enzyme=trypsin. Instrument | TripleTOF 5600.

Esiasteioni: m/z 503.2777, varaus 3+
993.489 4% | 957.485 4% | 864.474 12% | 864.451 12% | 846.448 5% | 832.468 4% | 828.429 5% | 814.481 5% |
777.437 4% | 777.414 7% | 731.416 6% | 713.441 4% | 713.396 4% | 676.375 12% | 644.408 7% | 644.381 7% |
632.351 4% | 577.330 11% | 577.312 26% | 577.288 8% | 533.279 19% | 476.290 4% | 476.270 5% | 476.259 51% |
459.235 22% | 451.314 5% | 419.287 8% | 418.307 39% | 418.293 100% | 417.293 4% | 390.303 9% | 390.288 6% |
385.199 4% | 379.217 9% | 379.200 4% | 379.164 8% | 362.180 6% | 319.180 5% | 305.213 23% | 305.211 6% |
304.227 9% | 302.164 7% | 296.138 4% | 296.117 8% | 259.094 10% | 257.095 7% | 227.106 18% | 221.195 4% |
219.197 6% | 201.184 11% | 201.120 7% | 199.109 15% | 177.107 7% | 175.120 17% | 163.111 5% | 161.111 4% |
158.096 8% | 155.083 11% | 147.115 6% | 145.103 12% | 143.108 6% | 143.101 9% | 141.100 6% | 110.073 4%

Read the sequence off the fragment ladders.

The neutral mass calculated from the precursor m/z 503.2777 and charge 3+ is 1506.811 Da.

y series from the C-terminal end, starting value H2O + H+ (19.018):
y1 175.120: +156.102 = R
y3 379.200: +204.080 = a gap consistent with F + G
y4 476.259: +97.059 = P
y5 577.312: +101.053 = T
y6 676.375: +99.063 = V
y7 777.437: +101.062 = T
y8 864.451: +87.014 = S
y9 993.489: +129.038 = E
Beyond the last y ion, up to the whole peptide (MH+): 514.33 = a gap consistent with L/I + P, after taking off the terminal +304.21

In the b series, reading runs from the N-terminus and begins at a proton (1.007):
b1 418.293: +417.286 = L/I with the terminal +304.21
b3 644.381: +226.088 = a gap consistent with E + P
b4 731.416: +87.035 = S
b5 832.468: +101.052 = T

Across the two ladders, b 418.293 to the complement of y 993.489: 97.04 = P

Result: [iTRAQ8plex]-LPESTVTP(204.080 Da)R, incomplete where a mass is shown. L = Leu or Ile.

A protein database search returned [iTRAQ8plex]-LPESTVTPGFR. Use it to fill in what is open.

The gap of 204.080 is GF, calculated 204.090.
The whole peptide comes to 1506.835 Da, against 1506.811 measured.

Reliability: high
Peaks accounted for: b1 at 418.293, y4 at 476.259, y5 at 577.312, y4-NH3 at 459.235, y1 at 175.120, y8 at 864.451, y6 at 676.375, a1 at 390.303, b3 at 644.381, int. TV at 201.120, b4 at 731.416, whole tag at 305.211, y3-NH3 at 362.180, y8-H2O at 846.448, b4-H2O at 713.396, y7 at 777.437, b5 at 832.468, y9 at 993.489, y3 at 379.200